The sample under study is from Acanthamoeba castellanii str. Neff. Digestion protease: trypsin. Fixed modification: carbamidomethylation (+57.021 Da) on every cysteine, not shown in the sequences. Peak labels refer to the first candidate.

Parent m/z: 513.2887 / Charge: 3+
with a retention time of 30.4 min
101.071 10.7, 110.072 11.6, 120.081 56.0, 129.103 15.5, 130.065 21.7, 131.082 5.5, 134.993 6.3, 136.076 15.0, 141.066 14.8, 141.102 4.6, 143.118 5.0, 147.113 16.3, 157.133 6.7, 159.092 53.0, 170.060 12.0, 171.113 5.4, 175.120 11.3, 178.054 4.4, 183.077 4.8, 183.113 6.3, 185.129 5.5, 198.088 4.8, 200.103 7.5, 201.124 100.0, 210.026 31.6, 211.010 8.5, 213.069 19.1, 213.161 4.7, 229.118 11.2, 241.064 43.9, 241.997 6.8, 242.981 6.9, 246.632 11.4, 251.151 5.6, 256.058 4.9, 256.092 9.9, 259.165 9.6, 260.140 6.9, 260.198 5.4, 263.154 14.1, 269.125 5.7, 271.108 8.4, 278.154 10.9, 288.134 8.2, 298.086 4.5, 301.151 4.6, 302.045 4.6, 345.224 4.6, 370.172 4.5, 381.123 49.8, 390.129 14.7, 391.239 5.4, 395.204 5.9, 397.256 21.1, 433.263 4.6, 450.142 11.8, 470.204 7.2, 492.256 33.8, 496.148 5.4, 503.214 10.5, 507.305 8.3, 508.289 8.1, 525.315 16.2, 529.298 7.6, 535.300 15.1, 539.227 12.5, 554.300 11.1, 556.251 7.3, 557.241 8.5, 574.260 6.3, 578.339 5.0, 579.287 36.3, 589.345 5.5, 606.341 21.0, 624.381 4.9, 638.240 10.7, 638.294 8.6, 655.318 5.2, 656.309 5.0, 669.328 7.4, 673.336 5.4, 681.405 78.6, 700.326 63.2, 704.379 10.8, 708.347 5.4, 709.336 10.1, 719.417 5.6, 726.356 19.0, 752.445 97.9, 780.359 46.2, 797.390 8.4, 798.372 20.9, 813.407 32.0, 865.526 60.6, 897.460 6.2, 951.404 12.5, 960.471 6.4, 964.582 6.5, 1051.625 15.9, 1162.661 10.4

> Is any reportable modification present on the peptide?
No modification to report.

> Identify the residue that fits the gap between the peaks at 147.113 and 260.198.
The spacing of 113.085 matches leucine or isoleucine (L/I), whose residue mass is 113.084.

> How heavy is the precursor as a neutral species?
Applying (m/z − 1.00728) × 3 yields 1536.844 Da.

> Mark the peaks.
101.071 (imm(Q)); 110.072 (imm(H)); 129.103 (y1-H2O); 147.113 (y1); 159.092 (imm(W)); 260.140 (a2); 260.198 (y2); 288.134 (b2); 301.151 (int TAQ); 397.256 (y3); 433.263 (y8++); 470.204 (b4-NH3); 507.305 (y4-H2O); 508.289 (y4-NH3); 525.315 (y4); 556.251 (b5-H2O); 557.241 (b5-NH3); 574.260 (b5); 624.381 (y5); 655.318 (b6-H2O); 656.309 (b6-NH3); 673.336 (b6); 681.405 (y6); 752.445 (y7); 865.526 (y8); 897.460 (b9-NH3); 964.582 (y9); 1051.625 (y10); 1162.661 (y11-NH3)

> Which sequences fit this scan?
WTAQSVLAGVQHLK, 0.99

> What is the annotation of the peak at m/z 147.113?
The peak at m/z 147.113 comes from y1, that is, the last residue (K), charge 1+.